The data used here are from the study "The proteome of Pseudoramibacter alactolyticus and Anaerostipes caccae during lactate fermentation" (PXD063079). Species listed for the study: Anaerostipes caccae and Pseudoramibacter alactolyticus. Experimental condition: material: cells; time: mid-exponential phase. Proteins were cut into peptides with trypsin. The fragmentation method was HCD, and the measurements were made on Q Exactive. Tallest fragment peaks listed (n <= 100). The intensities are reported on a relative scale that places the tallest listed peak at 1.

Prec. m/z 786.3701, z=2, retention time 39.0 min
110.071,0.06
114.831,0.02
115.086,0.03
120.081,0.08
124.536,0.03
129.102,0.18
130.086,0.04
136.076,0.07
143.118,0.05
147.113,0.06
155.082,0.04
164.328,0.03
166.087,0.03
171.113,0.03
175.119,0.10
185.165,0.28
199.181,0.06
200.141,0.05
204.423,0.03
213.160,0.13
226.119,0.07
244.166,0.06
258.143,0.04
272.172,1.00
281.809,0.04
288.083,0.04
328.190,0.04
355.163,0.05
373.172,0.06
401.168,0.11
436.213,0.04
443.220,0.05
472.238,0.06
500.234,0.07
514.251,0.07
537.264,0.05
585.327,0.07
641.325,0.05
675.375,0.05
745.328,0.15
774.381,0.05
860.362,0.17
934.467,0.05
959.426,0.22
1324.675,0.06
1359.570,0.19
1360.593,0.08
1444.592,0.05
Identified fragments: [(175.119, "y1+"), (272.172, "y2+"), (745.328, "y6+"), (860.362, "y7+"), (959.426, "y8+"), (1359.570, "y12+"), (213.160, "b2+"), (328.190, "b3+"), (443.220, "b4+"), (500.234, "b5+"), (185.165, "a2+"), (472.238, "a5+"), (143.118, "int. GI-CO"), (171.113, "int. GI"), (288.083, "int. DDG"), (401.168, "int. DDGI")]
Rank 1: LVDDGIVDGWDDPR, 99%
Mods: none; Calculated monoisotopic mass: 1570.7264 Da; Precursor error: -0.4 ppm; Share of listed intensity explained: 61%; Backbone bonds with an ion: 9 of 13; Taxon: Anaerostipes caccae